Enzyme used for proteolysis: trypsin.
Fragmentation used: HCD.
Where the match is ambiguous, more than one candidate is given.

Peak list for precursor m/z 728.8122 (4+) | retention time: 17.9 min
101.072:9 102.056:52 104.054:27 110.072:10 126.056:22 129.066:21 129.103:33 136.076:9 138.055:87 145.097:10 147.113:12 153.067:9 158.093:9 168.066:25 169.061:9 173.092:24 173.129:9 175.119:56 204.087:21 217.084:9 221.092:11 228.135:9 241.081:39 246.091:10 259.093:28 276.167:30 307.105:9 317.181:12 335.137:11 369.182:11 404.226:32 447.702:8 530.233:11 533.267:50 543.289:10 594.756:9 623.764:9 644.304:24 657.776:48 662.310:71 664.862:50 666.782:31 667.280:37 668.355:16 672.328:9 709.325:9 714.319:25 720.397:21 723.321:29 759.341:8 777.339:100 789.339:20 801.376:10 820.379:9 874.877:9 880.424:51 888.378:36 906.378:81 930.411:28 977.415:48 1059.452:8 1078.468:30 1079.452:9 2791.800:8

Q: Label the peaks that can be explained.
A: 101.072 (immonium Q), 102.056 (immonium E), 104.054 (immonium M), 145.097 (int(TA-CO)), 158.093 (y1-NH3), 173.092 (int(TA)), 175.119 (y1), 241.081 (int(EE-H2O)), 246.091 (int(MN)), 259.093 (int(EE)), 276.167 (y2), 404.226 (y3), 530.233 (b8++), 533.267 (y4), 543.289 (b4), 594.756 (b9++), 644.304 (y5-H2O), 657.776 (b11-H2O++), 662.310 (y5), 666.782 (b11++), 667.280 (b11++ isotope), 672.328 (b5), 714.319 (b12-H2O++), 723.321 (b12++), 777.339 (y6), 801.376 (b6), 888.378 (y7-H2O), 906.378 (y7), 930.411 (b7), 977.415 (y8), 1059.452 (b8), 1078.468 (y9)

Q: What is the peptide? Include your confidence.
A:
#1 KREEEEEEEGSIMNGSTAEDEEQTR, almost certain